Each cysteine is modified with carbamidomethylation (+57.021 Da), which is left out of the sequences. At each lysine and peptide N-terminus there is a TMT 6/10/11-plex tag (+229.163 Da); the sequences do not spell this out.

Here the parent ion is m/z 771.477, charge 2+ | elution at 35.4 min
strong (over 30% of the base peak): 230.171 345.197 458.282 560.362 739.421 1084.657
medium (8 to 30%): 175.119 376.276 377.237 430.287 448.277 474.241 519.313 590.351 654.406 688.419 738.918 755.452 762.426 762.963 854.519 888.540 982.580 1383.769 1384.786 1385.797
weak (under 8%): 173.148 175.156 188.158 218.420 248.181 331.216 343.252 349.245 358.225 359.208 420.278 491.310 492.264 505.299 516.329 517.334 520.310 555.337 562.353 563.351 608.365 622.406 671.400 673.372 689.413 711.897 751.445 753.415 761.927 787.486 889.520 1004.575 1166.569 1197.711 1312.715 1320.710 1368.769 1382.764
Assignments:
376.28: y1 +K
560.36: y3 +PS
688.42: y4 +Q
787.49: y5 +V
888.54: y6 +T
1084.66: y8 +PV
345.20: b1 +D
458.28: b2 +I
555.34: b3 +P
654.41: b4 +V
755.45: b5 +T
854.52: b6 +V
982.58: b7 +Q
671.40: y4-NH3
430.29: a2
762.96: precursor-NH3²⁺
230.17: tag ion
First choice: DIPVTVQPSK
ID confidence: 90%
Modified residues: only the fixed ones | Calculated mass: 1540.9230 Da | Share of listed intensity explained: 46% | Cleavages seen: 8 of 9 | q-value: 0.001 | Organism: Rattus norvegicus | Neutral mass: 1540.939 Da

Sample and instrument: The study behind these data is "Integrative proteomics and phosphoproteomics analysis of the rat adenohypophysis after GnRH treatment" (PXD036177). Sample organism: Rattus norvegicus. Conditions of this sample: material: adenohypophysis; multiplexed conditions: negative control and GnRH (gonadorelin) treated. The digesting enzyme was trypsin. The measurements used Q Exactive HF as the mass spectrometer and HCD for fragmentation.